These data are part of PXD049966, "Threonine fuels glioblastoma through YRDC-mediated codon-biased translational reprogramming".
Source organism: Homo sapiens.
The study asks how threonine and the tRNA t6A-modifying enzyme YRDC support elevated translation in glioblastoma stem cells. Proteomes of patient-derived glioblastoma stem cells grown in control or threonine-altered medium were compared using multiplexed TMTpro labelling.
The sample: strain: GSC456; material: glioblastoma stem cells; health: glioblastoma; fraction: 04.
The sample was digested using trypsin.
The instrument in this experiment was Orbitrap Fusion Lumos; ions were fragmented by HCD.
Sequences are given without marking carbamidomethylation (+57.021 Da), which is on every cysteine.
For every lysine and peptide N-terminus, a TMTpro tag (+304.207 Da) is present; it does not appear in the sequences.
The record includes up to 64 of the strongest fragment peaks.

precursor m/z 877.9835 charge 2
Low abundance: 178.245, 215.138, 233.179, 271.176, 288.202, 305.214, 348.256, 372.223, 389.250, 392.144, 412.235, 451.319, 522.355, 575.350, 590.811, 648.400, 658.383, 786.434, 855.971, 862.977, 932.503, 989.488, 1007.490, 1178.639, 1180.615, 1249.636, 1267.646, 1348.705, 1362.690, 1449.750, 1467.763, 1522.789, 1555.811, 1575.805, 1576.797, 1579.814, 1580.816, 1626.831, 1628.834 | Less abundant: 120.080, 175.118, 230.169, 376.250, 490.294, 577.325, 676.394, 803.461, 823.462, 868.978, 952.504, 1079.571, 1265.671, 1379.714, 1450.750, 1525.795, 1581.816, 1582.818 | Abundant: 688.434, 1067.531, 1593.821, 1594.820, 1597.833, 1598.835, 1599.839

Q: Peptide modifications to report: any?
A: No.

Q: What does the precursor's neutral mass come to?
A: 1753.952 Da, i.e. (m/z − 1.00728) × 2.

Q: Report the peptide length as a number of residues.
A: Length: 13 residues.

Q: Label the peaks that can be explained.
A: imm F = 120.080 | y1 = 175.118 | int(TL) = 215.138 | y2-17 = 271.176 | y2 = 288.202 | tag ion = 305.214 | a1 = 348.256 | y3-17 = 372.223 | b1 = 376.250 | y3 = 389.250 | int(FED) = 392.144 | b2 = 490.294 | y5 = 575.350 | b3 = 577.325 | a4 = 648.400 | b4-18 = 658.383 | b4 = 676.394 | y6 = 688.434 | y7-17 = 786.434 | y7 = 803.461 | b5 = 823.462 | p-18^2 = 868.978 | y8 = 932.503 | b6 = 952.504 | b7 = 1067.531 | y9 = 1079.571 | y10 = 1178.639 | b8 = 1180.615 | b9-18 = 1249.636 | y11 = 1265.671 | b9 = 1267.646 | b10-18 = 1348.705 | y12-17 = 1362.690 | y12 = 1379.714 | b11-18 = 1449.750 | b11 = 1467.763

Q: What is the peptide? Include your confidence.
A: ANSVFEDLSVTLR
Estimated confidence: 99%

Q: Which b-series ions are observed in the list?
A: b1, b2, b3, b4, b5, b6, b7, b8, b9 and b11.

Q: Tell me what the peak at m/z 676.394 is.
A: m/z 676.394 is due to b4, that is, the first 4 residues (ANSV), charge 1+.